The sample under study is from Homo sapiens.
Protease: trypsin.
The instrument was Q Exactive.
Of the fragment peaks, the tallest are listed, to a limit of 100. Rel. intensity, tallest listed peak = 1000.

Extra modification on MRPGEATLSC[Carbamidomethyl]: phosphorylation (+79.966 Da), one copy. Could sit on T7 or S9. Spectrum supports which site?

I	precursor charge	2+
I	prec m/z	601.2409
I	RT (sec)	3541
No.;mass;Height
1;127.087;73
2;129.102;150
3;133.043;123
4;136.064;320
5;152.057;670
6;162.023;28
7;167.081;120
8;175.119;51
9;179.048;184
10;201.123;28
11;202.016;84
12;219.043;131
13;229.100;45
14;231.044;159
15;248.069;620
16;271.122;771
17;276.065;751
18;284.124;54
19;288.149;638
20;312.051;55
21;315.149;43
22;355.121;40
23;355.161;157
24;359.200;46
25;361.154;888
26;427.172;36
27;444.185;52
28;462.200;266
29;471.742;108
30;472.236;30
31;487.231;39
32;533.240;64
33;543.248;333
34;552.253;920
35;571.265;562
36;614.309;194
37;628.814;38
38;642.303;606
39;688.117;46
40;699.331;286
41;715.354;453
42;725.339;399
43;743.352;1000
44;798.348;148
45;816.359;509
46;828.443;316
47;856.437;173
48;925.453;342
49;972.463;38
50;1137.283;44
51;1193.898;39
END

ion(s): b7 at 743.352 and b8 at 856.437 | fits: S9 | does not fit: T7. Modified at S9: MRPGEATLS[Phospho]C[Carbamidomethyl].

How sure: 99%
Matched peaks: 133.043: imm(C(cam)); 179.048: y1; 248.069: y2-H3PO4; 271.122: b2-NH3; 284.124: internal PGE; 288.149: b2; 355.161: internal PGEA; 361.154: y3-H3PO4; 462.200: y4-H3PO4; 533.240: y5-H3PO4; 552.253: prec-H3PO4 2+; 571.265: b5; 614.309: a6; 642.303: b6; 715.354: a7; 725.339: b7-H2O; 743.352: b7; 816.359: y8-H3PO4; 828.443: a8; 856.437: b8; 925.453: b9-H3PO4; 972.463: y9-H3PO4